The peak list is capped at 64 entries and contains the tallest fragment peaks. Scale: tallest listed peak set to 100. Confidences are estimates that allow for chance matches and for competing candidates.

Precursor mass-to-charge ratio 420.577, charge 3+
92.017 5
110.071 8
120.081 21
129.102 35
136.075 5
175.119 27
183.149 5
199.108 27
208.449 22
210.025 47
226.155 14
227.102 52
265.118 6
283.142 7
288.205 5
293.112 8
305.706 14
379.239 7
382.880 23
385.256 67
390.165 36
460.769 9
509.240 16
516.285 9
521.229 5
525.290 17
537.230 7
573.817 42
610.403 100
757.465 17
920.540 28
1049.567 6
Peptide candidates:
#1 LPEYFPKPLR | 0.99
PTMs: none
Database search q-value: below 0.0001
Protein match: Glutamate dehydrogenase (RAM_35035, A0A9R0UC81)
Explained peaks: 120.081 F immonium | 136.075 Y immonium | 175.119 y1 | 183.149 a2 | 199.108 int PE-CO | 226.155 int PK | 227.102 int PE | 265.118 int EY-CO | 288.205 y2 | 293.112 int EY | 305.706 y5^2 | 379.239 y6^2 | 382.880 y9^3 | 385.256 y3 | 390.165 int PEY | 460.769 y7^2 | 516.285 y8-H2O^2 | 525.290 y8^2 | 537.230 int PEYF | 573.817 y9^2 | 610.403 y5 | 757.465 y6 | 920.540 y7 | 1049.567 y8

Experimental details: The material is from Amycolatopsis mediterranei S699. Proteome profiling compares wild type Amycolatopsis mediterranei S699 with the mutant DCO#34, which produces 24-desmethylrifamycin B, at 42 h and 96 h of growth to study how rifamycin and its analog are made. A strain that does not produce the analog serves as negative control. Enzyme: trypsin. Acquired on Q Exactive.